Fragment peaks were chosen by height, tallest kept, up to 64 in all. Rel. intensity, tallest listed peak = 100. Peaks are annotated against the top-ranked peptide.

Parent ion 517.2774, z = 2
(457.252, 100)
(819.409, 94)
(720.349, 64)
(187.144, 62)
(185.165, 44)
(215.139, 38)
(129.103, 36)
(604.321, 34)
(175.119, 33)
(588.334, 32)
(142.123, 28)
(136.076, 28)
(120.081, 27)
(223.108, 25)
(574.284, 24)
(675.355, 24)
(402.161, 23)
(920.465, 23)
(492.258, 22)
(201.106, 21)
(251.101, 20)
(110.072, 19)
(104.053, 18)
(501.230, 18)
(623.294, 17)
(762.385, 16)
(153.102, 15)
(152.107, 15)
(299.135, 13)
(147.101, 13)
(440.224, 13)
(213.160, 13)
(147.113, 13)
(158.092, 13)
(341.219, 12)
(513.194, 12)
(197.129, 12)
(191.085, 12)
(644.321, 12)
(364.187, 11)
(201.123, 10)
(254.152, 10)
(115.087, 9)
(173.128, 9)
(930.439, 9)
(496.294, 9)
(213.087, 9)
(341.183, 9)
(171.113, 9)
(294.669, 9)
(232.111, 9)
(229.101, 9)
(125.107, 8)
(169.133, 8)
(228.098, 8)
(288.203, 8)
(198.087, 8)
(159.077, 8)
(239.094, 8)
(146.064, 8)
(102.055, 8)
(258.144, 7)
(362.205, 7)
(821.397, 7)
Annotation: imm F at 120.081 | y1-NH3 at 158.092 | y1 at 175.119 | a2 at 187.144 | b2-H2O at 197.129 | b2 at 215.139 | b3-H2O at 254.152 | b4-H2O at 341.183 | y5-NH3 at 440.224 | y5 at 457.252 | y6 at 604.321 | y7 at 675.355 | y8 at 762.385 | y9 at 819.409 | y10 at 920.465
Putative peptide: LTGSAFPGAGR
Match confidence: 0.99
Modified residues: none
Molecular formula: C45H72N14O14
Calculated monoisotopic mass: 1032.5352 Da
Error: +4.8 ppm
Explained intensity: 40%
Bonds covered: 7 of 10
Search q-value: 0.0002
Precursor neutral mass: 1032.540 Da
Order not shown by the fragments: P7-G10

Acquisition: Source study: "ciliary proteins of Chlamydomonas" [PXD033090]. The sample under study is from Chlamydomonas reinhardtii. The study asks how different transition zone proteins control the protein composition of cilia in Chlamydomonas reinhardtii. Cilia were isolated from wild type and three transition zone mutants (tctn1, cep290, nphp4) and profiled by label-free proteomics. Conditions of this sample: strain: 21gr (CC-1690, mt+); genotype: wild type; material: cilia. Digest: trypsin. Acquired on Q Exactive HF with HCD.